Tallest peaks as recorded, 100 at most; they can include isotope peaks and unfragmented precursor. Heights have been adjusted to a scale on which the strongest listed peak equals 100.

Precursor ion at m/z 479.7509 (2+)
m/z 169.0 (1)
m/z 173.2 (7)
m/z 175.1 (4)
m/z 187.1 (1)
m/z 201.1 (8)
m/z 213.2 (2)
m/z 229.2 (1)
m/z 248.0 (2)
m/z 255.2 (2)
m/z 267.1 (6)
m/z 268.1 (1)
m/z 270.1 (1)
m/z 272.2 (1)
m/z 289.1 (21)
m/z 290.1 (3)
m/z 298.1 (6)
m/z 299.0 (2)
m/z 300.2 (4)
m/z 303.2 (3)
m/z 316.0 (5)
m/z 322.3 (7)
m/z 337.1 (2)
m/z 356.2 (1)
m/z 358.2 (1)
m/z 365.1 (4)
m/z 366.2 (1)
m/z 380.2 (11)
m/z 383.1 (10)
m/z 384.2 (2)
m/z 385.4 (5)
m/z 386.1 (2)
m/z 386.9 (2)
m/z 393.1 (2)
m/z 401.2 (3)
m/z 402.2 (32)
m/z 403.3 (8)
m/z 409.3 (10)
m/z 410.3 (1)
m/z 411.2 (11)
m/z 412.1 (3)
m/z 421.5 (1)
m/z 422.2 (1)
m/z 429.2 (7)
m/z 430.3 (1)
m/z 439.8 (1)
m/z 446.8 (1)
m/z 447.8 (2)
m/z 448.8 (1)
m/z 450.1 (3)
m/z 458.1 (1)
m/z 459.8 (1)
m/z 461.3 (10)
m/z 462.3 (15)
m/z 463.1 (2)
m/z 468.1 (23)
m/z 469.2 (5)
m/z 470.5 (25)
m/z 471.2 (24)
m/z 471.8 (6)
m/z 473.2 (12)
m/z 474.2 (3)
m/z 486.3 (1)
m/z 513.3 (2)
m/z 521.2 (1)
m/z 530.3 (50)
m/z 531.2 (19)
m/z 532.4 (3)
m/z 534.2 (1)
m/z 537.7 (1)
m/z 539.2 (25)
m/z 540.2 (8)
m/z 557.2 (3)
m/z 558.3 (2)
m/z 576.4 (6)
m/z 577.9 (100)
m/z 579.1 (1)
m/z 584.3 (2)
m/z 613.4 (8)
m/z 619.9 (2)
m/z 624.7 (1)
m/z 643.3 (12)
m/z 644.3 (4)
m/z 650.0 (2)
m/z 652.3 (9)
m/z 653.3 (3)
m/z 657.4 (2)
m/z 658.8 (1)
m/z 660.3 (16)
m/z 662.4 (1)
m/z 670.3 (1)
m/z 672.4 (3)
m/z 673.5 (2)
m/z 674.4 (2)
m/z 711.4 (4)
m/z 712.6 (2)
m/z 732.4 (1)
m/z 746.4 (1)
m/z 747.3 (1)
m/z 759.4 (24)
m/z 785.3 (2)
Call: EGELGALNR
Confidence: high, 99%
Close rivals: n/a
Modifications: none; Molecular formula: C39H67N13O15; Precursor mass error: -0.7 ppm; Share of listed intensity explained: 42%; Cleavages seen: 6 of 8; Protein match: Uncharacterized protein (CHLRE_06g254600v5, A0A2K3DM91); Protein positions: 880-888; Protein's organism: Chlamydomonas reinhardtii; Neutral mass: 957.487 Da
Annotation:
- 175.1: y1
- 289.1: y2
- 402.2: y3
- 473.2: y4
- 530.3: y5
- 643.3: y6
- 322.3: y6++
- 316.0: b3
- 429.2: b4
- 557.2: b6
- 513.3: y5-NH3
- 298.1: b3-H2O
- 411.2: b4-H2O
- 468.1: b5-H2O
- 539.2: b6-H2O
- 652.3: b7-H2O
- 403.3: y3 13C
- 412.1: b4-H2O 13C
- 430.3: b4 13C
- 469.2: b5-H2O 13C
- 474.2: y4 13C
- 531.2: y5 13C
- 540.2: b6-H2O 13C
- 644.3: y6 13C
- 653.3: b7-H2O 13C

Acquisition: The sample was taken from Chlamydomonas reinhardtii. Cleavage enzyme: trypsin. Fragment tolerance: 0.5 m/z.